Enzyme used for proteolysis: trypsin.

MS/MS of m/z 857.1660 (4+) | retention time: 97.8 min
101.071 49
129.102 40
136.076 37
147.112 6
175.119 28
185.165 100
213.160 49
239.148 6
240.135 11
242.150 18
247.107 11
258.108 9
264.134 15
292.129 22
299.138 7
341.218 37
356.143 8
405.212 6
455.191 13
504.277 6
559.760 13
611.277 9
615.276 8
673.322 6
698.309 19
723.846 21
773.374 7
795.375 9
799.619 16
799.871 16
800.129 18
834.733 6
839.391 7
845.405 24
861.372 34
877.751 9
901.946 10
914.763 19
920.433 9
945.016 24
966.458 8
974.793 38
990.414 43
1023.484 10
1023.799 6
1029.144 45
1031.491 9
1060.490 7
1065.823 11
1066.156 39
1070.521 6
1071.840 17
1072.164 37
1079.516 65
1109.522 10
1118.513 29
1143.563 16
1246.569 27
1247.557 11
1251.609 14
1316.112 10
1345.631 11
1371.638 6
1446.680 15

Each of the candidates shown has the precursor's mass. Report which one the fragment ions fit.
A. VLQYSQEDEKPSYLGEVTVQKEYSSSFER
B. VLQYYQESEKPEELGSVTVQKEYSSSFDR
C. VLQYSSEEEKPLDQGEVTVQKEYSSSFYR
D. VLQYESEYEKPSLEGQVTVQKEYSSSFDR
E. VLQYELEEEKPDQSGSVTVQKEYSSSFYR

VLQYYQESEKPEELGSVTVQKEYSSSFDR, listed as B. Match counts for b and y ions: 8 for A, 30 for B, 9 for C, 20 for D and 9 for E.

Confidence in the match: 0.99
Peak identities:
* 175.119 = y1
* 611.277 = y5
* 698.309 = y6
* 861.372 = y7
* 990.414 = y8
* 1118.513 = y9
* 559.760 = y9++
* 1246.569 = y10
* 1345.631 = y11
* 673.322 = y11++
* 1446.680 = y12
* 723.846 = y12++
* 773.374 = y13++
* 845.405 = y15++
* 901.946 = y16++
* 966.458 = y17++
* 1079.516 = y19++
* 1143.563 = y20++
* 1251.609 = y22++
* 834.733 = y22+++
* 1316.112 = y23++
* 877.751 = y23+++
* 920.433 = y24+++
* 974.793 = y25+++
* 1029.144 = y26+++
* 1071.840 = y27+++
* 1109.522 = y28+++
* 213.160 = b2
* 341.218 = b3
* 504.277 = b4
* 615.276 = y10-NH3++
* 1070.521 = y19-H2O++
* 1371.638 = y24-NH3++
* 185.165 = a2
* 242.150 = internal LQ
* 258.108 = internal QE
* 264.134 = internal QY-CO
* 292.129 = internal QY
* 356.143 = internal PEE
* 405.212 = internal LQY
* 455.191 = internal QYY
* 101.071 = Q immonium
* 136.076 = Y immonium